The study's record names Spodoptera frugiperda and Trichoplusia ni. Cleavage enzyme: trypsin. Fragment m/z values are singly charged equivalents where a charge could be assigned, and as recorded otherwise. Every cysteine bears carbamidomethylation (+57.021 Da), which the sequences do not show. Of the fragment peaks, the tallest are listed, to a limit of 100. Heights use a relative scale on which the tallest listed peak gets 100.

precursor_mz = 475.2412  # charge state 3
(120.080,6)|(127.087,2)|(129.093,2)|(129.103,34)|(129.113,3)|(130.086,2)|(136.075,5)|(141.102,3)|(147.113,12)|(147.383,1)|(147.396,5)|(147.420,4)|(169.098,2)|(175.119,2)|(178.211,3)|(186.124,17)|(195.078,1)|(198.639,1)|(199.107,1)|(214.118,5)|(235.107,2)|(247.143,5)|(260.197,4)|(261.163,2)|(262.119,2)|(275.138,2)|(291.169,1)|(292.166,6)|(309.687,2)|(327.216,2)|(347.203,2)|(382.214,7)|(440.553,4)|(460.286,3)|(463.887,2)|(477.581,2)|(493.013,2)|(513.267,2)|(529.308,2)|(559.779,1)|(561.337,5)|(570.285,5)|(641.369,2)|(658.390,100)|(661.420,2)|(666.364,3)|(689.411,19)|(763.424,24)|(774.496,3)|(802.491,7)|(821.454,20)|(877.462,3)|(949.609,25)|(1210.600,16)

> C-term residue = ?
Lysine [K].

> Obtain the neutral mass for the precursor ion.
1422.702 Da, found by subtracting 1.00728 from the m/z and multiplying the difference by 3.

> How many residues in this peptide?
12 residues long.

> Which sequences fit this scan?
{"NVADFNPHRPEK": "99%"}

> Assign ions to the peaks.
y1 at 147.113; y4 at 529.308; y5 at 666.364; y6 at 763.424; y6^2 at 382.214; y7 at 877.462; y9^2 at 570.285; y10 at 1210.600; b2 at 214.118; y1-H2O at 129.103; y1-NH3 at 130.086; a2 at 186.124; Imm-F at 120.080; Imm-R at 129.113

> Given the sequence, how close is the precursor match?
We calculate m/z 475.2407, so the error is +1.0 ppm.

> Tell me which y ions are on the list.
y1, y4, y5, y6, y7, y9 and y10.